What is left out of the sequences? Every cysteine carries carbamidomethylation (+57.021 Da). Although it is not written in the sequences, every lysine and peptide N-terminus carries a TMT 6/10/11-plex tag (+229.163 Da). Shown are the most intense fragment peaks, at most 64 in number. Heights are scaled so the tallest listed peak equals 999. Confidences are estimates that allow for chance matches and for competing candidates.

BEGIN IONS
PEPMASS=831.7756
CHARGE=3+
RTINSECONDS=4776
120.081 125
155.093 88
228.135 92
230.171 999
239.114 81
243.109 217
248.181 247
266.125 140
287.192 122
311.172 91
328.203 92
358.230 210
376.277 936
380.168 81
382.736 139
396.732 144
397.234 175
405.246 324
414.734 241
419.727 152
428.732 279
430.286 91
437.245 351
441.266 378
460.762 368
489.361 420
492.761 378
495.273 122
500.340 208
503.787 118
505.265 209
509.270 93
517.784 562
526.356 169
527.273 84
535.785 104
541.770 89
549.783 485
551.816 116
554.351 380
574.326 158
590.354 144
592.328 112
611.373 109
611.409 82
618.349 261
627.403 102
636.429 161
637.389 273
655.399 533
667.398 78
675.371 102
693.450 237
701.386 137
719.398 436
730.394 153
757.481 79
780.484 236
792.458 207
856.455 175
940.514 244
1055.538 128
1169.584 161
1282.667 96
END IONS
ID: GAM(ox)ITHQNIINDCSGFIK 99%
Theoretical neutral mass: 2492.2921 Da
Mass error: +5.1 ppm
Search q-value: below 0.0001
From protein: Long-chain-fatty-acid--CoA ligase 1 (Acsl1, P41216)
Residues: 286-303
Species: Mus musculus
Residues the ladder does not order: none
Fragment assignments:
  230.171 intact tag
  376.277 y1
  655.399 b5-CH4SO
  549.783 b8 2+
  719.398 b5
  489.361 y2
  554.351 b4-CH4SO
  441.266 b3-CH4SO
  492.761 b7 2+
  428.732 b6 2+
  618.349 b4
  940.514 y6
  693.450 y4
  780.484 y5
  358.230 b2
  505.265 b3
  792.458 b6-CH4SO
  856.455 b6
  1169.584 y8
  636.429 y3
  419.727 b6-H2O 2+
  590.354 a4
  701.386 b5-H2O
  1055.538 y7
  120.081 Imm-F
  287.192 b1
  1282.667 y9
  380.168 internal-HQN

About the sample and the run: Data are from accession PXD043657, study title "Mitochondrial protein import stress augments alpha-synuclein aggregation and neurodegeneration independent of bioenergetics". The sample was obtained from Mus musculus. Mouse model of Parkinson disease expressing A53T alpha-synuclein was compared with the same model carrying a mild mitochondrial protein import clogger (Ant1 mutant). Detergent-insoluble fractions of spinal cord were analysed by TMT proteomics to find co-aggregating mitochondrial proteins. The sample: material: spinal cord, Triton X-100 insoluble fraction; extract: 0.5% Triton X-100 insoluble fraction. Peptides were produced with trypsin as the protease. Measurements were performed with Orbitrap Fusion Lumos as the instrument.